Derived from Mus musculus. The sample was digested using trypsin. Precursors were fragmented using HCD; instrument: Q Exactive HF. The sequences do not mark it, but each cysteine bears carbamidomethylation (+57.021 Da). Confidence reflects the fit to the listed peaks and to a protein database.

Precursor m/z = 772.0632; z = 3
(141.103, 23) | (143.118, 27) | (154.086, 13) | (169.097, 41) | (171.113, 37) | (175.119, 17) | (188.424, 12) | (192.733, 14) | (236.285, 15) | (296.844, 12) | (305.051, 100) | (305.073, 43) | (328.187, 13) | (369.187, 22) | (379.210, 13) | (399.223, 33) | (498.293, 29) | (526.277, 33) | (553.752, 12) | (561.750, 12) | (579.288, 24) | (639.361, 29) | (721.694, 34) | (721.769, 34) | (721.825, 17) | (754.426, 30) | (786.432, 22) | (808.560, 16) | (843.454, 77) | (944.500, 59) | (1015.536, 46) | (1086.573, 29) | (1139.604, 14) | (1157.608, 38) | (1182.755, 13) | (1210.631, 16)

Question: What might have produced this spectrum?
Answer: AVLDVAETGTEAAAATGFIFGFR, very strong, 99%

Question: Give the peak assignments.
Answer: 175.119 (y_1); 379.210 (y_3); 526.277 (y_4); 639.361 (y_5); 786.432 (y_6); 843.454 (y_7); 944.500 (y_8); 1015.536 (y_9); 1086.573 (y_10); 1157.608 (y_11); 171.113 (b_2); 399.223 (b_4); 498.293 (b_5); 1139.604 (y_11-H2O); 1210.631 (y_12-H2O); 143.118 (a_2); 328.187 (int. VLD)

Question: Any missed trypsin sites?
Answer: No missed sites.

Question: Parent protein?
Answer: Serine protease inhibitor A3M (Serpina3m, Q03734), residues 359 to 381.

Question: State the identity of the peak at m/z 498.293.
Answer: What appears at m/z 498.293 is b_5, namely the first 5 residues (AVLDV), charge 1+.